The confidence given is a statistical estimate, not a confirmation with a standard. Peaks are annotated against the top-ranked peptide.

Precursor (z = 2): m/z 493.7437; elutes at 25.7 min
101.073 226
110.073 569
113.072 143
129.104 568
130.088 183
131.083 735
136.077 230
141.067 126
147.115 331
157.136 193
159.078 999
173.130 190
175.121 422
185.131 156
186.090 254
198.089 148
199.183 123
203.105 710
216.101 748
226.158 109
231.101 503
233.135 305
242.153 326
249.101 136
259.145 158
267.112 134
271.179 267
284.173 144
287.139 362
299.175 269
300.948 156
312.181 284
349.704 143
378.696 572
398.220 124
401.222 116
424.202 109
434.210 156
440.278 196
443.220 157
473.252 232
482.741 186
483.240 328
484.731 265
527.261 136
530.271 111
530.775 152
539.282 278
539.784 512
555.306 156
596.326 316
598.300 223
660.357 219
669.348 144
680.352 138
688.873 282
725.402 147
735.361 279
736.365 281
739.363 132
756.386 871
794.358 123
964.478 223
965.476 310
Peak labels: imm H at 110.073; y1+ at 175.121; a2+ at 203.105; b2+ at 231.101; y2+ at 312.181; y6++ at 378.696; y7-H2O++ at 434.210; y3+ at 440.278; y7++ at 443.220; y4+ at 555.306; y5+ at 669.348; y6-NH3+ at 739.363; y6+ at 756.386; b7-H2O+ at 794.358
Proposed peptide: TESNDKHR
Assignment confidence: 0.99
Modifications: none | Calculated monoisotopic mass: 985.4577 Da | Precursor mass error: +15.3 ppm | Backbone bonds with an ion: 7 of 7 | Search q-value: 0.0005 | Source protein: Response regulator transcription factor (KII88_01645, A0AB35FXG9)

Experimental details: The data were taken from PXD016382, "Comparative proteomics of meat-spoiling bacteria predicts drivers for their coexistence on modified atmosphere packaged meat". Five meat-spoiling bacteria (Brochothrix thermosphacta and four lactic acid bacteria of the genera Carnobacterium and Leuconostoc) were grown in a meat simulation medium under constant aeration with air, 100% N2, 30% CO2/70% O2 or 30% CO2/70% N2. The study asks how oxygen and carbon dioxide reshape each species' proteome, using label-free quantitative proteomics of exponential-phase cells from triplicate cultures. Sample details: material: bacterial cells; medium: meat simulation medium; time: exponential growth phase. Proteolytic enzyme: trypsin. Run on Q Exactive HF-X, fragmented with HCD.